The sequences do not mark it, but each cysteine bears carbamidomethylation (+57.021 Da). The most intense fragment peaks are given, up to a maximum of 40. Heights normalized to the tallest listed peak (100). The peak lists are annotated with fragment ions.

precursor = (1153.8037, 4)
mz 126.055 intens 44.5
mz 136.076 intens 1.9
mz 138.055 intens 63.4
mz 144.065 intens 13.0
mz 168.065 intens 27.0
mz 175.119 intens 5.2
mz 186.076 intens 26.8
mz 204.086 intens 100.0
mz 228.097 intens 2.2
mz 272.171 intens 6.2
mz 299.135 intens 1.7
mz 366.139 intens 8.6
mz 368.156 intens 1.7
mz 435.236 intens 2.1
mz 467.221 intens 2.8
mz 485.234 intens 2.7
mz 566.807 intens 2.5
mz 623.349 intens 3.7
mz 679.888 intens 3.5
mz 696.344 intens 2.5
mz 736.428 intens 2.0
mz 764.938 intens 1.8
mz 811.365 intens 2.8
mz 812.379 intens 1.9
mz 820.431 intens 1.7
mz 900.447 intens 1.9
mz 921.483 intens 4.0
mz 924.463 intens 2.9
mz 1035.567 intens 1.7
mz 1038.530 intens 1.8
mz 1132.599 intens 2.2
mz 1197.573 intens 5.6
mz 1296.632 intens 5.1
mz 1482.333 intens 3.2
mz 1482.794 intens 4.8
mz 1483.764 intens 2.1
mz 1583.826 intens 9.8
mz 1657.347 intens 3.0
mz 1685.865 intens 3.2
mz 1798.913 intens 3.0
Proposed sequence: unknown
Precursor neutral mass: 4611.186 Da

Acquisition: The study covers Mycobacterium tuberculosis and Homo sapiens. Conditions of this sample: extract: FASP tryptic digest. Digestion was done with trypsin. The measurements used Q Exactive as the mass spectrometer and HCD for fragmentation.